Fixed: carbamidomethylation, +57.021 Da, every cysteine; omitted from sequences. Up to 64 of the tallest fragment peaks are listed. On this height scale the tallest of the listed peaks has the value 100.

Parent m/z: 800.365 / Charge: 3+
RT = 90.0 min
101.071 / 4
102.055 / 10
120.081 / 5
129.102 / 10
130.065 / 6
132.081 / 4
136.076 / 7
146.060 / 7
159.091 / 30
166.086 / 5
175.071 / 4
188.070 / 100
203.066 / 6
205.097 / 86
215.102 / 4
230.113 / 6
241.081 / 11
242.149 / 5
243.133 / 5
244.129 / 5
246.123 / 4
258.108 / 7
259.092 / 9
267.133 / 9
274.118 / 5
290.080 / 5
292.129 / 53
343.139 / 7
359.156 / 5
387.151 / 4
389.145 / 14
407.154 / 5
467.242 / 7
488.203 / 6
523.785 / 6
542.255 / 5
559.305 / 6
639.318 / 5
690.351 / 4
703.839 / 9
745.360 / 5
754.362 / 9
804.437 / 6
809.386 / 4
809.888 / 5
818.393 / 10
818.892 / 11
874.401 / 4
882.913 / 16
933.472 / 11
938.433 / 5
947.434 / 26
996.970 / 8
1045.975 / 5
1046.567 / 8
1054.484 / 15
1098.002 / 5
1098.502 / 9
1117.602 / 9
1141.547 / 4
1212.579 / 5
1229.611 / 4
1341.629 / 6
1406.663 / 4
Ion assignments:
mz,ion
205.097,y1+ +W
292.129,y2+ +S
407.154,y3+ +D
244.129,b2+ +KD
804.437,b6+
933.472,b7+ +E
467.242,b7++
1046.567,b8+ +L
523.785,b8++
1117.602,b9+ +A
559.305,b9++
639.318,b10++ +C
1406.663,b11+ +E
703.839,b11++
754.362,b12++ +T
818.393,b13++ +Q
882.913,b14++ +E
947.434,b15++ +E
996.970,b16++ +V
1054.484,b17++ +D
1098.002,b18++ +S
274.118,y2-H2O+
389.145,y3-H2O+
745.360,b12-H2O++
809.386,b13-H2O++
874.401,b14-NH3++
938.433,b15-H2O++
1045.975,b17-NH3++
175.071,int(DS-CO)
203.066,int(DS)
215.102,int(VD)
230.113,int(TQ)
241.081,int(EE-H2O)
242.149,int(QL)
243.133,int(LE)
258.108,int(QE)
259.092,int(EE)
290.080,int(CE)
359.156,int(ETQ)
387.151,int(QEE)
101.071,imm Q
102.055,imm E
136.076,imm Y
159.091,imm W
809.888,b13-H2O++ iso1
818.892,b13++ iso1
1098.502,b18++ iso1
What it could be:
#1 KDYRQLELACETQEEVDSW - 99%
Formula: C102H155N27O38S
Calculated monoisotopic mass: 2398.0747 Da
Intensity explained: 72%
Cleavages seen: 14 of 18
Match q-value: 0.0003
Taxon: Homo sapiens

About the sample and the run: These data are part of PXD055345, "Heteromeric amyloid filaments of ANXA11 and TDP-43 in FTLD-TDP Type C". The sample derives from Homo sapiens. The sample: material: prefrontal cortex, sarkosyl-insoluble filament extract; clinical group: FTLD-TDP type C; extract: sarkosyl-insoluble, chymotrypsin digest; fraction: 1. The proteins underwent chymotrypsin digestion. Fragmentation was carried out by HCD, with Q Exactive Plus as the instrument.